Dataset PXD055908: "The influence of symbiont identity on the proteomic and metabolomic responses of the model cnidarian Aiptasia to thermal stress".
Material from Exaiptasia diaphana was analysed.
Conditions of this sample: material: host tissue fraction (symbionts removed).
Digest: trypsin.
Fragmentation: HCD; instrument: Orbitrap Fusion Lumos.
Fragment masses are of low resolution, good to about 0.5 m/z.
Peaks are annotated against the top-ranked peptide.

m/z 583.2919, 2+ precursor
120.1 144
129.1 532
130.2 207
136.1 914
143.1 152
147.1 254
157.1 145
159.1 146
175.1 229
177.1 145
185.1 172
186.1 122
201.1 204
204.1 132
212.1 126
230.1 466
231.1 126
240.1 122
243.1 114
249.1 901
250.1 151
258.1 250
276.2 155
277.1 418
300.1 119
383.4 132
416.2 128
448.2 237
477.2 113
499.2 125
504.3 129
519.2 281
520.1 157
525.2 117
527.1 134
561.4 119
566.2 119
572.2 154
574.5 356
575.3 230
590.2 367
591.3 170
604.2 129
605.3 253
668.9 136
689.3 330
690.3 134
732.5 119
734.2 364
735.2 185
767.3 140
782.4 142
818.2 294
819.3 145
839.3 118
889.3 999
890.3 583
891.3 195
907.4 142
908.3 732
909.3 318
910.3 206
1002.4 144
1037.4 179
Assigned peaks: 147.1: y1+ +K, 276.2: y2+ +E, 448.2: y4+ +GD, 519.2: y5+ +A, 590.2: y6+ +A, 689.3: y7+ +V, 818.2: y8+ +E, 889.3: y9+ +A, 1002.4: y10+ +L, 277.1: b2+ +YL, 477.2: b4+ +AE, 129.1: y1-H2O+, 258.1: y2-H2O+, 572.2: y6-H2O+, 249.1: a2+, 574.5: precursor-H2O++, 591.3: y6+ iso1, 690.3: y7+ iso1, 819.3: y8+ iso1
Possible identities:
  YLAEVAAGDEK	0.99
PTMs: none; Elemental formula: C51H80N12O19; Precursor error: +2.6 ppm; Backbone bonds with an ion: 9 of 10; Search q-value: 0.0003; Precursor neutral mass: 1164.569 Da